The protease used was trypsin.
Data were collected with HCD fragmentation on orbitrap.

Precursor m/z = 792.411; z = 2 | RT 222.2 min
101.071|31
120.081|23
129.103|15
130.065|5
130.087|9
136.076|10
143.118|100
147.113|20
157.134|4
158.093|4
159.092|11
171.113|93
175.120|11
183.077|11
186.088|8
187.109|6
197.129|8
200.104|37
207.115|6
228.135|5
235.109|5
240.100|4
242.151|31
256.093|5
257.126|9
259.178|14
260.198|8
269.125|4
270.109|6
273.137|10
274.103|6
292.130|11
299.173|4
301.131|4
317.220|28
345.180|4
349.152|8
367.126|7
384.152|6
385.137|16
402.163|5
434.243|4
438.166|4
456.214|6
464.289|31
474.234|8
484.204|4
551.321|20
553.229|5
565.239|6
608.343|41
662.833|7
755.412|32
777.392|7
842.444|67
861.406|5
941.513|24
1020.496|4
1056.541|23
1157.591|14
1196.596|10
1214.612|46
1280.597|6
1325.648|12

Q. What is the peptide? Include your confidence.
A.
1. GLAQGTDVSFGSFGLK | 99%

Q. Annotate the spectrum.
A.
a2+	143.118
b2+	171.113
y8+	842.444
y12+	1214.612
y6+	608.343
internal-AQ	200.104
y7+	755.412
y4+	464.289
imm Q	101.071
b3+	242.151
y3+	317.220
y9+	941.513
y10+	1056.541
imm F	120.081
y1+	147.113
y5+	551.321
y1-H2O+	129.103
y11+	1157.591
y13-NH3+	1325.648
internal-SFG	292.130
y12-H2O+	1196.596
y1-NH3+	130.087
internal-AQG	257.126
internal-QG	186.088
y2+	260.198
internal-GSFG	349.152
y13-H2O++	662.833
internal-VS	187.109
internal-GTD	274.103
internal-SF-CO	207.115
internal-QGTD	402.163
internal-SF	235.109
internal-GTD-H2O	256.093
internal-QG-CO	158.093

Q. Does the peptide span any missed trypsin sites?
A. No missed cleavages.